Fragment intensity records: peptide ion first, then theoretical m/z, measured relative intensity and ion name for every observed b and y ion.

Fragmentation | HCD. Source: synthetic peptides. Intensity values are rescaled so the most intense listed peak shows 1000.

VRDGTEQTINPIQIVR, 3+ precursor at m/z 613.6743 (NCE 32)
175.119:80 (y1)
256.177:20 (b2)
274.187:50 (y2)
329.661:30 (b6^2)
363.237:220 (y6^2)
387.271:70 (y3)
393.691:90 (b7^2)
420.259:60 (y7^2)
428.225:10 (b4)
444.215:160 (b8^2)
515.330:260 (y4)
529.273:70 (b5)
557.778:20 (b10^2)
628.414:120 (y5)
658.315:250 (b6)
725.467:930 (y6)
786.374:240 (b7)
839.510:1000 (y7)
887.422:420 (b8)
952.594:110 (y8)
1000.506:110 (b9)
1053.641:40 (y9)
1114.549:110 (b10)

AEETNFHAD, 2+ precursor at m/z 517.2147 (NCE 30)
134.045:40 (y1)
201.087:1000 (b2)
205.082:70 (y2)
302.130:40 (y5^2)
330.130:80 (b3)
342.141:400 (y3)
352.654:70 (y6^2)
489.209:200 (y4)
603.252:170 (y5)
704.300:440 (y6)
833.342:820 (y7)
962.385:40 (y8)

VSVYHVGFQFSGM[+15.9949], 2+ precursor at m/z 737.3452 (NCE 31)
166.053:970 (y1)
187.108:110 (b2)
223.075:1000 (y2)
286.176:30 (b3)
310.107:550 (y3)
449.239:20 (b4)
457.175:230 (y4)
509.261:40 (b9^2)
585.234:40 (y5)
586.298:280 (b5)
685.367:360 (b6)
742.388:140 (b7)
789.324:10 (y7)
888.392:20 (y8)
889.457:190 (b8)
1017.515:340 (b9)
1025.451:50 (y9)
1164.584:190 (b10)
1188.514:50 (y10)
1251.616:120 (b11)
1287.583:20 (y11)
1308.637:70 (b12)
1374.615:20 (y12)

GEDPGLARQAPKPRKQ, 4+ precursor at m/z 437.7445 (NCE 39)
147.076:20 (y1)
187.071:310 (b2)
264.666:20 (y4^2)
275.171:50 (y2)
302.098:40 (b3)
377.240:40 (y6^2)
393.907:10 (y10^3)
431.272:20 (y3)
431.602:20 (y11^3)
450.609:90 (y12^3)
482.960:360 (y13^3)
521.302:10 (y14^3)
528.325:590 (y4)
554.839:30 (y9^2)
564.316:10 (y15^3)
590.357:180 (y10^2)
646.899:180 (y11^2)
656.420:70 (y5)
675.410:1000 (y12^2)
723.936:50 (y13^2)
753.473:260 (y6)
824.510:60 (y7)
952.569:50 (y8)

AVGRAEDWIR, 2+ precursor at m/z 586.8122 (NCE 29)
171.113:90 (b2)
175.119:420 (y1)
228.134:10 (b3)
288.203:20 (y2)
384.235:60 (b4)
443.214:20 (b8^2)
473.249:10 (y7^2)
474.282:970 (y3)
501.759:50 (y8^2)
584.315:120 (b6)
589.309:120 (y4)
699.342:1000 (b7)
718.352:50 (y5)
789.389:150 (y6)
885.421:240 (b8)
998.505:210 (b9)

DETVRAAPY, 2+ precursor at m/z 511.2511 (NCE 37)
182.081:50 (y1)
245.077:200 (b2)
279.134:1000 (y2)
301.151:20 (b5^2)
336.669:20 (b6^2)
346.124:50 (b3)
350.171:30 (y3)
577.309:120 (y5)
601.294:190 (b5)
672.331:250 (b6)
676.378:180 (y6)
743.368:500 (b7)
777.425:550 (y7)